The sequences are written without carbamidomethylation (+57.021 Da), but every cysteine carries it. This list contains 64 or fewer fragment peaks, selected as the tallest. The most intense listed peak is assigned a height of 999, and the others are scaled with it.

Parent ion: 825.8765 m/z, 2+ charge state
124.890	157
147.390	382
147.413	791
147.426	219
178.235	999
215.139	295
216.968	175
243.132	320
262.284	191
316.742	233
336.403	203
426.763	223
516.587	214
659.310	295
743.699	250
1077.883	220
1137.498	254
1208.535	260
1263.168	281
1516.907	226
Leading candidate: LEEAAECSQQLMNK
Reliability: 0.60
Precursor neutral mass: 1649.738 Da
Fragment ions: 243.132 -> b2, 215.139 -> a2, 1208.535 -> y10, 1137.498 -> y9

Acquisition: Organisms in this study: Spodoptera frugiperda and Trichoplusia ni. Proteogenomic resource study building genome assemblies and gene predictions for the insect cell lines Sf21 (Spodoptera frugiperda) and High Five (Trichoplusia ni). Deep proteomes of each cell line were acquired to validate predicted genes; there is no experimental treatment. Sample conditions: strain: High Five; material: cells; extract: tryptic peptides, high pH reversed-phase prefractionated; method: MaxQuant Andromeda peak list, HCD FTMS. The digest was prepared with trypsin. Fragment peaks have been charge-reduced to 1+ wherever their charge could be determined.